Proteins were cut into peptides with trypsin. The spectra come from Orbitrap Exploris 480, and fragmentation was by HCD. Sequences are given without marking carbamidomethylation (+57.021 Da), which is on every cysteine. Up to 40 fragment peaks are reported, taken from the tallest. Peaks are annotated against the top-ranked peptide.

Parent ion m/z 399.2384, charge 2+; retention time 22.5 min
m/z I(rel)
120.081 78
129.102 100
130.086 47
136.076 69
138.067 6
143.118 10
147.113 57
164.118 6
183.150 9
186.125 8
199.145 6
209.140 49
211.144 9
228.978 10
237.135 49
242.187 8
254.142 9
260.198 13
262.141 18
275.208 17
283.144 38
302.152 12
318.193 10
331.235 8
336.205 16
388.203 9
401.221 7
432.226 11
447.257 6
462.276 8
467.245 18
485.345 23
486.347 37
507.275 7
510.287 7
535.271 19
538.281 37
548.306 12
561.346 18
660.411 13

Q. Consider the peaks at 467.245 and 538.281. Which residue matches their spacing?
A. The match is alanine (A): gap 71.036, residue mass 71.037.

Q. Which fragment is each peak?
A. 147.113 is y1 | 260.198 is y2 | 331.235 is y3 | 462.276 is y4 | 561.346 is y5 | 660.411 is y6 | 237.135 is b2 | 336.205 is b3 | 467.245 is b4 | 538.281 is b5 | 129.102 is y1-H2O | 130.086 is y1-NH3 | 242.187 is y2-H2O | 318.193 is b3-H2O | 209.140 is a2 | 510.287 is a5 | 302.152 is int VMA | 401.221 is int VVMA

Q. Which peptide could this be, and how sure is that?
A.
* HVVMALK - very high, 99%